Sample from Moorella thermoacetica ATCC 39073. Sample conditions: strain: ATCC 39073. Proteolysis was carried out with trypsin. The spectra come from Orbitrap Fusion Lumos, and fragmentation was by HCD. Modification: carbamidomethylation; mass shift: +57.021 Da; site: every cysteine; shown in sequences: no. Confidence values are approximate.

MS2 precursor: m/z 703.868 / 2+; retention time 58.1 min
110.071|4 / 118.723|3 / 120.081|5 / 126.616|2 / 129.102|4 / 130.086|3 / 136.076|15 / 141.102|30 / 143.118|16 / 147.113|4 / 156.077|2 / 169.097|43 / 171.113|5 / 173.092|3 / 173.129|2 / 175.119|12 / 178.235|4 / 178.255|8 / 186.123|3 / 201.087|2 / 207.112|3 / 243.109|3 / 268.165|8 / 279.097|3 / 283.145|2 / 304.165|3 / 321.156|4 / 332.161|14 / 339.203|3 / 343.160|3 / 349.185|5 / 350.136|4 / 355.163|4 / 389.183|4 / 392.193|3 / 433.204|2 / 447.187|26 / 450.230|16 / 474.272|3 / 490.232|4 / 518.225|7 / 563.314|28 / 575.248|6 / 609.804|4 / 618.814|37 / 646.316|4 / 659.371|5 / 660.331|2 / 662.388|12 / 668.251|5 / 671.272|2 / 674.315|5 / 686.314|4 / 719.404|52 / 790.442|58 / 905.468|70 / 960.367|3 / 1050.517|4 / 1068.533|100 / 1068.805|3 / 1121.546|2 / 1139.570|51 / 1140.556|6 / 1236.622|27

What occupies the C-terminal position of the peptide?
R (arginine).

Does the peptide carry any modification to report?
No, none to report.

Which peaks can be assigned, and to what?
175.119 y1 +R, 349.185 y3 +SS, 450.230 y4 +T, 563.314 y5 +I, 662.388 y6 +V, 719.404 y7 +G, 790.442 y8 +A, 905.468 y9 +D, 1068.533 y10 +Y, 1139.570 y11 +A, 1236.622 y12 +P, 618.814 y12++, 171.113 b2 +GL, 268.165 b3 +P, 339.203 b4 +A, 332.161 y3-NH3, 433.204 y4-NH3, 1050.517 y10-H2O, 609.804 y12-H2O++, 143.118 a2, 141.102 int PA-CO, 169.097 int PA, 279.097 int YD, 343.160 int DAGV, 350.136 int AYD, 447.187 int PAYD, 518.225 int PAYDA, 575.248 int PAYDAG, 136.076 immonium Y

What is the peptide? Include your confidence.
GLPAYDAGVITSSR [confident, 99%]

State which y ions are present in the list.
y1, y3, y4, y5, y6, y7, y8, y9, y10, y11 and y12.

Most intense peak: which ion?
m/z 1068.533: y10, the last 10 residues (YDAGVITSSR), charge 1+.

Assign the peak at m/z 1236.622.
The ion observed at m/z 1236.622 is y12. It represents the last 12 residues (PAYDAGVITSSR), charge 1+.